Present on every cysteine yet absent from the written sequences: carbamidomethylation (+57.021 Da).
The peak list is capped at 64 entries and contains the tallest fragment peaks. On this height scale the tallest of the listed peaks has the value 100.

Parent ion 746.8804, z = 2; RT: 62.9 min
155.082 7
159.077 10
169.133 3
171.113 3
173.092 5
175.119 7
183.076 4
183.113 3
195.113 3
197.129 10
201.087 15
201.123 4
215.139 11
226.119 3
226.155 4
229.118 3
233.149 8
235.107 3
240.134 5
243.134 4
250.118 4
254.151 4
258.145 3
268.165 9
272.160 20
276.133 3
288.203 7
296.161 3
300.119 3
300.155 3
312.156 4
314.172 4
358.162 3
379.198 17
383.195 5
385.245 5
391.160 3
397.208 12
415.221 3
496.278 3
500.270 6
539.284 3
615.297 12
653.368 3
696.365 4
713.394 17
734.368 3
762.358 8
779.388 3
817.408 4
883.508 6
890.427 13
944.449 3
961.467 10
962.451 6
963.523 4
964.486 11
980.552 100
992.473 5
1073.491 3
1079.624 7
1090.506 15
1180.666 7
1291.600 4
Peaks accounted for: 233.149 y2 +TL, 258.145 b2 +KE, 500.270 b4 +LE, 615.297 b5 +D, 762.358 b6 +F, 890.427 b7 +Q, 961.467 b8 +A, 1090.506 b9 +E, 215.139 y2-H2O, 272.160 y3-H2O, 385.245 y4-H2O, 240.134 b2-H2O, 944.449 b8-NH3, 1073.491 b9-NH3, 734.368 a6, 296.161 int. AEI-H2O, 300.155 int. EIG, 314.172 int. AEI, 358.162 int. LED, 391.160 int. DFQ
Putative peptide: KELEDFQAEIGTL
Confidence in the match: 0.99
Formula: C66H105N15O24; Share of listed intensity explained: 29%; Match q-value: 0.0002; Observed mass: 1491.746 Da; Termini: one end was not made by the enzyme

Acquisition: In terms of species, the sample is from Madurella mycetomatis. The digesting enzyme was trypsin. Measured on Q Exactive (HCD).